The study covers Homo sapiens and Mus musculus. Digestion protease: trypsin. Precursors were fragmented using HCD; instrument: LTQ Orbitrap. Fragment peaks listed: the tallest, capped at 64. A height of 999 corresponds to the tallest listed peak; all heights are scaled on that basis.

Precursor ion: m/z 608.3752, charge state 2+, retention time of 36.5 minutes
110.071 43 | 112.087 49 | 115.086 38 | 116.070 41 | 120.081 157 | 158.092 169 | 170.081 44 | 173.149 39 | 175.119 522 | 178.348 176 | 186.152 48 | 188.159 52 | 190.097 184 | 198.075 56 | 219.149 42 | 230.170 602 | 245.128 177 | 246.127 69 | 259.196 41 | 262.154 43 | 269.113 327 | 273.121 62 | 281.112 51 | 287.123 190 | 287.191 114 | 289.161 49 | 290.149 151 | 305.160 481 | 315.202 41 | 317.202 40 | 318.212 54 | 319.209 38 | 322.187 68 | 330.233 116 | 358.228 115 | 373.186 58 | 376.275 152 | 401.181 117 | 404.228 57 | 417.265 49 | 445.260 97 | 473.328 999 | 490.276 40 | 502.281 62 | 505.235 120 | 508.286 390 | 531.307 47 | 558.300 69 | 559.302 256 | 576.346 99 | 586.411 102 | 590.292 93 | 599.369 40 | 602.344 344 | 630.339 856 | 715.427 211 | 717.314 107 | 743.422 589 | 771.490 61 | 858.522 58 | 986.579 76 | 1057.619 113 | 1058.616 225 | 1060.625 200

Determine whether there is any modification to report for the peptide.
Reportable modification: yes; a TMT 6/10/11-plex tag on the N-terminus and a TMT 6/10/11-plex tag on K9.

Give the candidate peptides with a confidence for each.
  [TMT6plex]-GASGGALPK[TMT6plex] (99%)

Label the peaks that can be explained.
230.170 [cleaved tag], 259.196 [a1], 287.191 [b1], 330.233 [a2], 358.228 [b2], 376.275 [y1], 417.265 [a3], 445.260 [b3], 473.328 [y2], 502.281 [b4], 531.307 [a5], 559.302 [b5], 586.411 [y3], 599.369 [prec-H2O++], 602.344 [a6], 630.339 [b6], 715.427 [a7], 743.422 [b7], 771.490 [y6], 858.522 [y7]